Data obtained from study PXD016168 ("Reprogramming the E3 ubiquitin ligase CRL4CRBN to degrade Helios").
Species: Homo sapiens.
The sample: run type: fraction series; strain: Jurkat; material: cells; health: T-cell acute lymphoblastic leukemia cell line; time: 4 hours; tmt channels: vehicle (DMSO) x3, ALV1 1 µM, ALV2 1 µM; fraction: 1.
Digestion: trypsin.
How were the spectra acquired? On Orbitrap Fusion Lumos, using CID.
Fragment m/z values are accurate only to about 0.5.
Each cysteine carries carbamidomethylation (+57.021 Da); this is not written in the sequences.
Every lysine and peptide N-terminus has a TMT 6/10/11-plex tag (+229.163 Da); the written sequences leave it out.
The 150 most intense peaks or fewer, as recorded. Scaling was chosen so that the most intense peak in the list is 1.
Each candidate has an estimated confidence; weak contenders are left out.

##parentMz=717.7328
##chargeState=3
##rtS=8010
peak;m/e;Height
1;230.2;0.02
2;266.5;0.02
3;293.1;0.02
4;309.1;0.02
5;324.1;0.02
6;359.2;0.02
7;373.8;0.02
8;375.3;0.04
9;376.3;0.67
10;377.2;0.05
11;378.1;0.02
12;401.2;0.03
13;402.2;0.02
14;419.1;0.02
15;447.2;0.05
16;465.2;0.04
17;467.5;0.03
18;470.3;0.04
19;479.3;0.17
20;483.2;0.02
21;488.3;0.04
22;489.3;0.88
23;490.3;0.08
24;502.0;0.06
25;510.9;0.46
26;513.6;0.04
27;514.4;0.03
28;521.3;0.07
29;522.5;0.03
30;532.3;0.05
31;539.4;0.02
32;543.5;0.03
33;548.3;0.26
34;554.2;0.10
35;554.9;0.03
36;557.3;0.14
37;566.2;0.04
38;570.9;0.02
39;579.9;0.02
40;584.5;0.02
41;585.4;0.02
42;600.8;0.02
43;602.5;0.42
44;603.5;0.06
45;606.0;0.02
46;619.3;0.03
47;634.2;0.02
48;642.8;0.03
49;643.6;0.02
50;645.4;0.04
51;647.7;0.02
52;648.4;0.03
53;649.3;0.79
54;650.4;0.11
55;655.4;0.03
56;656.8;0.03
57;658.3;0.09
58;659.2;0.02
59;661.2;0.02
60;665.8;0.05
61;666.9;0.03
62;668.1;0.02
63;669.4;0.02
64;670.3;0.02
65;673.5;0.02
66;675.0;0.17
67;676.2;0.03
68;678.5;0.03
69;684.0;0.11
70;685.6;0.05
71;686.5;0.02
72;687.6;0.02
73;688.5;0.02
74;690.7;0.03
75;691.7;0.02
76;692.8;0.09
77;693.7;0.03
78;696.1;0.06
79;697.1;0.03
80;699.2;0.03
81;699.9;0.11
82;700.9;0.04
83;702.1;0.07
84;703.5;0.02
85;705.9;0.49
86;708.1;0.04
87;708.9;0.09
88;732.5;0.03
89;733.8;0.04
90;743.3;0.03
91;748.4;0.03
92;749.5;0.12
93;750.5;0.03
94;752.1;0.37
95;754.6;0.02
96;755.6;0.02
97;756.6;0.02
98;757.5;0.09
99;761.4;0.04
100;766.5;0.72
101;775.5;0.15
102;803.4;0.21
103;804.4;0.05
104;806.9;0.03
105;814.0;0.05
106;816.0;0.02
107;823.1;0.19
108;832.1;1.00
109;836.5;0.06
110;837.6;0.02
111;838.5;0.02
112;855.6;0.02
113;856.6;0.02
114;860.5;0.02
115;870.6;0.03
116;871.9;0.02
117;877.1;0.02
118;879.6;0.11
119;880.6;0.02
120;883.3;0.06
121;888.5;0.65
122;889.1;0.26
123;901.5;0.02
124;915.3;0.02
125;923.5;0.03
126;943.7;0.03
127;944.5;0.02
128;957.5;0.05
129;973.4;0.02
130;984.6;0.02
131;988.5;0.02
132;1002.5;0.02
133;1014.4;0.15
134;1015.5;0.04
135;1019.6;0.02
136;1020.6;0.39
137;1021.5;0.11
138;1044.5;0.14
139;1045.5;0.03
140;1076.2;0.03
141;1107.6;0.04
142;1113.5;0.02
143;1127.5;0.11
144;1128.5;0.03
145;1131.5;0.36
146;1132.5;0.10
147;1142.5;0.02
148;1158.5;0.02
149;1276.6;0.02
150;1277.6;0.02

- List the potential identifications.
  #1 YQQPGPGSSPSSFLLK (99%)

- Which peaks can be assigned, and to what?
  - 376.3: y1
- 489.3: y2
- 602.5: y3
- 749.5: y4
- 836.5: y5
- 923.5: y6
- 1020.6: y7
- 510.9: y7(2+)
- 1107.6: y8
- 554.2: y8(2+)
- 675.0: y11(2+)
- 752.1: y13(2+)
- 816.0: y14(2+)
- 521.3: b2
- 649.3: b3
- 803.4: b5
- 957.5: b7
- 479.3: b7(2+)
- 1044.5: b8
- 1131.5: b9
- 658.3: b11(2+)
- 832.1: b14(2+)
- 888.5: b15(2+)
- 732.5: y4-NH3
- 557.3: b9-H2O(2+)
- 692.8: b12-H2O(2+)
- 766.5: b13-H2O(2+)
- 823.1: b14-H2O(2+)
- 879.6: b15-H2O(2+)
- 775.5: b13(2+) or a5
- 377.2: y1 isotope
- 490.3: y2 isotope
- 603.5: y3 isotope
- 650.4: b3 isotope
- 750.5: y4 isotope
- 804.4: b5 isotope
- 837.6: y5 isotope
- 1021.5: y7 isotope
- 1045.5: b8 isotope
- 1132.5: b9 isotope